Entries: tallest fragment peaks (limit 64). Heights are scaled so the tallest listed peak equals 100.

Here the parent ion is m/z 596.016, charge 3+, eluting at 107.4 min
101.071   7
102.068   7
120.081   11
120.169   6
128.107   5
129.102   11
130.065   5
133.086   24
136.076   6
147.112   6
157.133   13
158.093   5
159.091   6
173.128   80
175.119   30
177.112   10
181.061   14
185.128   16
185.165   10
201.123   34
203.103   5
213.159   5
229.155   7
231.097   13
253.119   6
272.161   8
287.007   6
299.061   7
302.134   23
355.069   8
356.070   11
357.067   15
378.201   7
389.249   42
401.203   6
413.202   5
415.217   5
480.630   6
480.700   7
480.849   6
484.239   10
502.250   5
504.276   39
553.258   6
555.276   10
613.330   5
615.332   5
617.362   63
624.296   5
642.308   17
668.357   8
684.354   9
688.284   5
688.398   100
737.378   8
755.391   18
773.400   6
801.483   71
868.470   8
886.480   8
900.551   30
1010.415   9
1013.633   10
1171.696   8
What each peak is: 175.119 y_1 +R, 389.249 y_3 +TL, 504.276 y_4 +D, 617.362 y_5 +L, 688.398 y_6 +A, 801.483 y_7 +I, 900.551 y_8 +V, 1013.633 y_9 +L, 1171.696 y_11 +SA, 201.123 b_2 +TV, 502.250 b_5 +TEA, 615.332 b_6 +L, 773.400 b_8 +SA, 886.480 b_9 +L, 158.093 y_1-NH3, 413.202 b_4-H2O, 484.239 b_5-H2O, 684.354 b_7-H2O, 755.391 b_8-H2O, 868.470 b_9-H2O, 173.128 a_2, 157.133 internal-AL-CO, 185.128 internal-AL, 185.165 internal-LV-CO, 203.103 internal-TE-CO, 213.159 internal-LV, 231.097 internal-TE, 272.161 internal-ALS, 302.134 internal-TEA, 401.203 internal-VTEA, 415.217 internal-TEAL
Suggested sequence: TVTEALSALVIALDTLR - 99%
PTMs: none
Elemental formula: C79H140N20O26
Observed mass: 1785.026 Da

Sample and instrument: Sample from Drosophila melanogaster. The protease here was trypsin. Instrument and fragmentation method: Q Exactive, HCD.